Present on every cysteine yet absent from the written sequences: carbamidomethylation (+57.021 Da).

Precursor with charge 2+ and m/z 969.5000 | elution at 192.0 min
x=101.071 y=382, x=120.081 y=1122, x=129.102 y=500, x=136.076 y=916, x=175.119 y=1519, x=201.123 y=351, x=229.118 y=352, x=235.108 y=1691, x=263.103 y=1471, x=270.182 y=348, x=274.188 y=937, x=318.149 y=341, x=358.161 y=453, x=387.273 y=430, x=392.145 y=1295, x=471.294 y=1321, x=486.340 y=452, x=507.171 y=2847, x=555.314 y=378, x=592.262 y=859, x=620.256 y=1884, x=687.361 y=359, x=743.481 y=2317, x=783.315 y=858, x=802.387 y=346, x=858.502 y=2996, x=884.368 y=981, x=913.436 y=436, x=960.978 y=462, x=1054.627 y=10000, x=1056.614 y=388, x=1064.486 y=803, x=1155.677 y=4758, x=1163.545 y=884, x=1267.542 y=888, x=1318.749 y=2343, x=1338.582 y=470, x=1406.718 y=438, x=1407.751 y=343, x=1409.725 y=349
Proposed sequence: DFEDLYTPVN[Deamidated]GSIVIVR
Conf.: high, 99%
Modifications: deamidation on N10
Chemical formula: C88H136N20O29
Precursor error: +3.7 ppm
Matched intensity: 82%
Backbone bonds with an ion: 12 of 16
From protein: Transferrin receptor protein 1 (TFRC, P02786)
Residues: 242-258
Organism: Homo sapiens
Observed mass: 1936.985 Da
Residues whose order the peaks leave open: D1-F2, P8-V9, G11-I13
Peak assignments:
y1	175.119
y2	274.188
y3	387.273
y4	486.340
y7	743.481
y8	858.502
y10	1054.627
y11	1155.677
y12	1318.749
b2	263.103
b3	392.145
b4	507.171
b5	620.256
b6	783.315
b7	884.368
a2	235.108
a5	592.262
p-NH3^2	960.978
internal-SI	201.123
internal-DL	229.118
internal-EDL	358.161
Imm-F	120.081
Imm-Y	136.076

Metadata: Derived from Homo sapiens. Sample conditions: material: cell line. The sample was digested using trypsin. The fragmentation method was HCD.